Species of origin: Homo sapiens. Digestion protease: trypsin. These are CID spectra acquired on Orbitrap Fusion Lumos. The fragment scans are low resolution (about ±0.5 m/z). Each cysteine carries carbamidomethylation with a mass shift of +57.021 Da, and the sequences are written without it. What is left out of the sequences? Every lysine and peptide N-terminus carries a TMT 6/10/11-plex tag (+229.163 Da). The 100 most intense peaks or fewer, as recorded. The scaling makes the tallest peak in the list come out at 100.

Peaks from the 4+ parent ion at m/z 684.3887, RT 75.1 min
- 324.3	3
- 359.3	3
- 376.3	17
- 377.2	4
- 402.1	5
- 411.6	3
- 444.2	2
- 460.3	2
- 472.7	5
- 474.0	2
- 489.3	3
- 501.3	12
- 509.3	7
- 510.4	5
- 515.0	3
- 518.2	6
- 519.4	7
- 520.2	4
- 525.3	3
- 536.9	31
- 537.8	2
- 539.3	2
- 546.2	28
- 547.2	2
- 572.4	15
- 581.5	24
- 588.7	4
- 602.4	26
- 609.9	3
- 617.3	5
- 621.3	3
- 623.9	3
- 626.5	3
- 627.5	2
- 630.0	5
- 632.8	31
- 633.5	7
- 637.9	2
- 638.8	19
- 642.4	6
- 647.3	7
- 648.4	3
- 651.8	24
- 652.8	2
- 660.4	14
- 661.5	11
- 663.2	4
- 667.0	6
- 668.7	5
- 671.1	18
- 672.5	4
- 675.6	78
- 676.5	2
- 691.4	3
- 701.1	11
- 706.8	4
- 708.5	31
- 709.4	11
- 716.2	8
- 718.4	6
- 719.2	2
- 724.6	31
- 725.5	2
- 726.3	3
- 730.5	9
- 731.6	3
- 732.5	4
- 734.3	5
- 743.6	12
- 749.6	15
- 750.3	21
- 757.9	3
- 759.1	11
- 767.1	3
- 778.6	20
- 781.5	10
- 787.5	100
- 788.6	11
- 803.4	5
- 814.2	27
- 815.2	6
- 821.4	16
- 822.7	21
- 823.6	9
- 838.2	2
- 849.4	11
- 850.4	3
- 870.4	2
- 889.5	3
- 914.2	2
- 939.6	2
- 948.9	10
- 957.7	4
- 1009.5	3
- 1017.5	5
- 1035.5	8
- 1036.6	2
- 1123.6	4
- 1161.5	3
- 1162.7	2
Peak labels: 376.3 is y1+, 489.3 is y2+, 546.2 is y3+, 617.3 is y4+, 718.4 is y5+, 759.1 is y10++, 787.5 is y11++, 957.7 is y15++, 638.8 is y15+++, 647.3 is b4+, 734.3 is b5+, 821.4 is b6+, 1161.5 is b10+, 581.5 is b10++, 660.4 is b12++, 778.6 is y11-H2O++, 814.2 is y12-H2O++, 572.4 is b10-H2O++, 708.5 is y9++ or b13++, 377.2 is y1+ M+1, 547.2 is y3+ M+1, 648.4 is b4+ M+1, 719.2 is y5+ M+1, 1162.7 is b10+ M+1
Likeliest peptide: GNVFSSPTAAGTPNKETAGLK - 0.99
Chemical formula: C112[13C]12H203N28[15N]3O37
Theoretical neutral mass: 2733.5270 Da
Precursor mass error: -0.5 ppm
Bonds covered: 11 of 20
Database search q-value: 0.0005
Protein match: Caldesmon (CALD1, Q05682)
Residues: 719-739
Residues the ladder does not order: G1-F4, P7-A10, P13-E16